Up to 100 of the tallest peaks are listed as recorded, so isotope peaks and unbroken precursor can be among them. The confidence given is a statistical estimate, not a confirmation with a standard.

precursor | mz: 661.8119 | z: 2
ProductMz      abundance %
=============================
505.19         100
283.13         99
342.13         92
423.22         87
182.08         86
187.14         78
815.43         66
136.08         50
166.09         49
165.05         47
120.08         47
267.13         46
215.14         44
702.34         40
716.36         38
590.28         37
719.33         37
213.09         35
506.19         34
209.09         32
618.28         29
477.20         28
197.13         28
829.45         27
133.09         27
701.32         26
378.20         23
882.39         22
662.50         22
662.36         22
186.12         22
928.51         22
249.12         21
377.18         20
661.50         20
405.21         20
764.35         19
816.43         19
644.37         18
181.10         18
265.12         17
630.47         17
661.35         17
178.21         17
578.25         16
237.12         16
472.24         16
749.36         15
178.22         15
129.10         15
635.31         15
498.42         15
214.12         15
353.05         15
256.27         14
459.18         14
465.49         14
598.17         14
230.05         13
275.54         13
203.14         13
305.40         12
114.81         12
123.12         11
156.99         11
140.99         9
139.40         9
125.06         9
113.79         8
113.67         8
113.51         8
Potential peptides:
- [-17.0265]-QPLTPDEYLTY (very high, 99%)
Chemical formula: C62H87N11O21
Theoretical neutral mass: 1321.6078 Da
Intensity explained: 39%
Bond coverage: 6 of 10
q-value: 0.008
Species: Homo sapiens
Order not shown by the fragments: Q1-P2, L3-T4, P5-D6, Y8-L9
Peak annotations: 182.08 -> y1; 283.13 -> y2; 209.09 -> b2; 423.22 -> b4; 635.31 -> b6; 764.35 -> b7; 265.12 -> y2-18; 378.20 -> y3-18; 882.39 -> y7-18; 405.21 -> b4-18; 618.28 -> b6-17; 181.10 -> a2; 342.13 -> PDE internal; 505.19 -> PDEY internal; 719.33 -> PDEYLT internal; 136.08 -> Imm-Y; 506.19 -> PDEY internal iso1

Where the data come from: The sample was taken from Homo sapiens. Sample details: extract: HLA-I bound peptides (immunoprecipitation). No protease digestion was performed before the peptides were measured. Tandem mass spectra were obtained on Orbitrap Fusion Lumos by means of HCD fragmentation.